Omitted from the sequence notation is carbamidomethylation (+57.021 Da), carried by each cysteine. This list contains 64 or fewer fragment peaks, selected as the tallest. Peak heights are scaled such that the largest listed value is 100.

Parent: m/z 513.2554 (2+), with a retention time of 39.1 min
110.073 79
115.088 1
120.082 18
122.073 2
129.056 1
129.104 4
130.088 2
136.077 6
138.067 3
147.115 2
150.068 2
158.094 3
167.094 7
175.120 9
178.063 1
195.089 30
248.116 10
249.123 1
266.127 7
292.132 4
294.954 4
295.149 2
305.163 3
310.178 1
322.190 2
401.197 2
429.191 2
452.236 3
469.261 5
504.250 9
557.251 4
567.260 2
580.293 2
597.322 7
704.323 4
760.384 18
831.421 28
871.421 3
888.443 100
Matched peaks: y1 +R 175.120, y2 +F 322.190, y3 +F 469.261, y4 +Q 597.322, y5 +Y 760.384, y6 +A 831.421, y7 +G 888.443, b2 +HG 195.089, b3 +A 266.127, b4 +Y 429.191, b5 +Q 557.251, b6 +F 704.323, y1-NH3 158.094, y2-NH3 305.163, y3-NH3 452.236, y4-NH3 580.293, y7-NH3 871.421, b3-H2O 248.116, a2 167.094, a4 401.197, parent-H2O²⁺ 504.250, internal YQ 292.132, internal FF 295.149, immonium H 110.073, immonium F 120.082, immonium Y 136.077
Proposed peptide: HGAYQFFR
Match confidence: 0.99
Mods: none
Elemental formula: C49H64N14O11
Monoisotopic mass: 1024.4879 Da
Bonds covered: 7 of 7
Protein: N-alpha-acetyltransferase 40 (NAA40, Q86UY6)
Position in protein: 180-187
Taxon: Homo sapiens

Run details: The sample derives from Homo sapiens. The fragments were produced by HCD.